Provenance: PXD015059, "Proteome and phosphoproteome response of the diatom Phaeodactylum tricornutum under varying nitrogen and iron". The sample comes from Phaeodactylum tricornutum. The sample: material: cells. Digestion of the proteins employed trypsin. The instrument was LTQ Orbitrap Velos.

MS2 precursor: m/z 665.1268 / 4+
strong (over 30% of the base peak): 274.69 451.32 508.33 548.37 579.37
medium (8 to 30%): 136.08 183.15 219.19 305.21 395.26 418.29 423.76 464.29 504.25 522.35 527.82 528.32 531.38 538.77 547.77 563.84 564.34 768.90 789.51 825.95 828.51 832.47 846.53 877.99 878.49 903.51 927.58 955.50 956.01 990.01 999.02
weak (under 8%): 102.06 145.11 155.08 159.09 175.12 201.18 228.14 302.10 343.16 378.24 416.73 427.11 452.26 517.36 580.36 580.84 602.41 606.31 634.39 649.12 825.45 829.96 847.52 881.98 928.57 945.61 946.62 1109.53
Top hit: (itraq8)-LIADDAPGDVQHIIM(ox)SLPK(itraq8)
Estimated confidence: very strong
Modified residues: an iTRAQ 8-plex tag on the N-terminus, oxidation on M15 and an iTRAQ 8-plex tag on K19
Theoretical neutral mass: 2656.4719 Da
Precursor error: +2.3 ppm
Source protein: ferredoxin--NADP(+) reductase (PHATRDRAFT_15777, B7G9T8)
Location: 16-34
Observed mass: 2656.478 Da
Stretches of unproven order: P7-H12
Assignments:
* 274.69 = y2++
* 302.10 = int ADD
* 343.16 = int DVQ
* 418.29 = b1
* 451.32 = y1
* 531.38 = b2
* 548.37 = y2
* 602.41 = b3
* 649.12 = precursor-CH4SO++++
* 768.90 = b12++
* 825.45 = b13++
* 825.95 = b13++ M+1
* 832.47 = b5
* 877.99 = y13++
* 878.49 = y5-NH3
* 881.98 = b14++
* 903.51 = b6
* 955.50 = b15++
* 956.01 = b15++ M+1
* 990.01 = b16-H2O++
* 999.02 = b16++